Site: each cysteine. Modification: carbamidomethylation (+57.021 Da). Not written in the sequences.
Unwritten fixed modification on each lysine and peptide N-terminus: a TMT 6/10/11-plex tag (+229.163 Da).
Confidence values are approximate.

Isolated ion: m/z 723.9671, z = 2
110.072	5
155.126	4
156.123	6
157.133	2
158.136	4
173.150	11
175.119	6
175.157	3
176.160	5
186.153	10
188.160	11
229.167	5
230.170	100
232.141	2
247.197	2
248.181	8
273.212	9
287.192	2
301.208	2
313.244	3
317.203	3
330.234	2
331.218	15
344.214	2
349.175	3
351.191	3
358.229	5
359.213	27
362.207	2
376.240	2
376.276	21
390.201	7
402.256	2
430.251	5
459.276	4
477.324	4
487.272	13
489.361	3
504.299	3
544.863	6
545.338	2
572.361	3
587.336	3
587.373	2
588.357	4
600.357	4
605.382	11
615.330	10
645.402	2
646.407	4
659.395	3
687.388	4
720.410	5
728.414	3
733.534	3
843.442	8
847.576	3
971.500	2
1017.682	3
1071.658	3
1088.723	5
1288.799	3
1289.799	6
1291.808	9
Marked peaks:
376.28  y(1)
733.53  y(2)
847.58  y(3)
1017.68  y(5)
1088.72  y(6)
544.86  y(6) 2+
359.21  b(1)
430.25  b(2)
487.27  b(3)
600.36  b(4)
1071.66  b(6)
331.22  a(1)
402.26  a(2)
459.28  a(3)
572.36  a(4)
230.17  tag ion
Rank 1: EAGINKK
P(correct): 99%
Alternatives: nothing close
Mods: only the fixed ones; Chemical formula: C56[13C]12H118N13[15N]3O17; Precursor mass error: +1.5 ppm; Measured neutral mass: 1445.920 Da

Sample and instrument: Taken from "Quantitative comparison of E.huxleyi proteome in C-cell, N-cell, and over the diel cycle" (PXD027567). Organism(s): Emiliania huxleyi. Enzymatic digestion was performed using trypsin. Instrument used: Q Exactive HF. Fragmentation used: HCD.